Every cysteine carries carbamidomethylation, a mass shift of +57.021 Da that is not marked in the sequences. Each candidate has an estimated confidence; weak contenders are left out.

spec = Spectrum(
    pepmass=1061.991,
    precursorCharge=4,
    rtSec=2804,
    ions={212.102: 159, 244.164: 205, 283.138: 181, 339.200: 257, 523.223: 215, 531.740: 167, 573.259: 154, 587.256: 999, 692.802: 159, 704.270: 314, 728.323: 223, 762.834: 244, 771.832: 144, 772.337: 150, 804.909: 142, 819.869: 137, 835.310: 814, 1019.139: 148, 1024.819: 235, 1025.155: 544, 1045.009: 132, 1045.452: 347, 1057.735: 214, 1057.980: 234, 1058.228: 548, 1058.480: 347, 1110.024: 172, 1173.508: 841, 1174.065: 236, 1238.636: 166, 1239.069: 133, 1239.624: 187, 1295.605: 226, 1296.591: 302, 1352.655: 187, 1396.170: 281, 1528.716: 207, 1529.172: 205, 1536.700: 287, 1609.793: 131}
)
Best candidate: [Acetyl]-SENHGHMPLQPNASLNEEEGTQGHPDGTPPKLDTANGTPK
Chance of being right: 90%
Mods: acetylation on the N-terminus
Elemental formula: C177H274N54O66S
Calculated mass: 4243.9465 Da
Share of listed intensity explained: 78%
Cleavages seen: 13 of 39
Protein's organism: Homo sapiens
Peak annotations: 587.256 b10^2 | 1173.508 b10 | 835.310 b7 | 1058.228 prec-17^4 iso2 | 1025.155 y30^3 iso1 | 1045.452 b9 | 1058.480 prec-17^4 iso3 | 704.270 b6 | 1536.700 y30^2 | 339.200 internal PLQ | 762.834 b14-18^2 | 1174.065 y23^2 | 1024.819 y30^3 | 1057.980 prec-17^4 iso1 | 1295.605 y25^2 | 728.323 b13^2 | 523.223 b9^2 | 1057.735 prec-17^4 | 244.164 y2 | 283.138 internal PNA | 692.802 b12^2 | 212.102 internal PN | 772.337 b21^3 | 771.832 b14^2 | 804.909 y16^2 | 819.869 b15-17^2 | 1045.009 y21^2

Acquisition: Sample species: Homo sapiens. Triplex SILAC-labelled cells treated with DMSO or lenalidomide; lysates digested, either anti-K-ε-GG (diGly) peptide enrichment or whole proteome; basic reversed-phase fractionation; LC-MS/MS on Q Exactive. Experimental condition: extract: whole proteome; method: triplex SILAC (light/medium/heavy), basic reversed-phase fractionation, Q Exactive; silac mix: light lenalidomide 1 uM, medium lenalidomide 10 uM, heavy DMSO; fraction: 17. Spectra were acquired by HCD fragmentation.